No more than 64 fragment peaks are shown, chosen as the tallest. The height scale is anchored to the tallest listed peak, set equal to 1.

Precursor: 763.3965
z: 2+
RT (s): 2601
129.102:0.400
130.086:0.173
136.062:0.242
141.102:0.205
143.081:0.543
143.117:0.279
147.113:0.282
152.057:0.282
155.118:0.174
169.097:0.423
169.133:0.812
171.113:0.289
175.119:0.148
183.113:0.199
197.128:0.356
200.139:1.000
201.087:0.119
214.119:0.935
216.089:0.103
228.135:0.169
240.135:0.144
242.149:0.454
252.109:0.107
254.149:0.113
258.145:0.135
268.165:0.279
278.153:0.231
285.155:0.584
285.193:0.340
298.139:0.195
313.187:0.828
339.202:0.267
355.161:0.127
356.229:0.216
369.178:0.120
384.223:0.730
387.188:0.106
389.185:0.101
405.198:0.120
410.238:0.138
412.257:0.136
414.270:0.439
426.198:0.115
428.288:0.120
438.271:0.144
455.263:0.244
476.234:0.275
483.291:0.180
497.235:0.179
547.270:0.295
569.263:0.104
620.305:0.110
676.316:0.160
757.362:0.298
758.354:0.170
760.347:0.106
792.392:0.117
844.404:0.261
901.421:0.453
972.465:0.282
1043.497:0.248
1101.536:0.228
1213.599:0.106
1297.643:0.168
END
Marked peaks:
129.102,y1-18
130.086,y1-17
143.081,b2
147.113,y1
214.119,b3
242.149,int AAV
258.145,y2-18
285.193,a4
298.139,int PAE
313.187,b4
355.161,int GPAE
356.229,a5
369.178,int PAEA
384.223,b5
387.188,y3-18
405.198,y3
476.234,y4
483.291,b6
547.270,y5
676.316,y6
844.404,y8
901.421,y9
972.465,y10
1043.497,y11
1213.599,y13
Sequence: AAAVAVAAGPAEAAEEK
Match probability: 99%
Close rivals: none close
PTMs: none; Chemical formula: C65H108N18O24; Error: +0.0 ppm; Matched intensity: 46%; Protein match: Large ribosomal subunit protein bL12 (rplL, B4EYV0); Position in protein: 36-52; Precursor neutral mass: 1524.778 Da

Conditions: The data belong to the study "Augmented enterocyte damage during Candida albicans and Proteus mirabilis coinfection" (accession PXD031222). Organisms in this study: Candida albicans and Proteus mirabilis HI4320. For digestion, trypsin was used. Analysis was carried out on Q Exactive HF.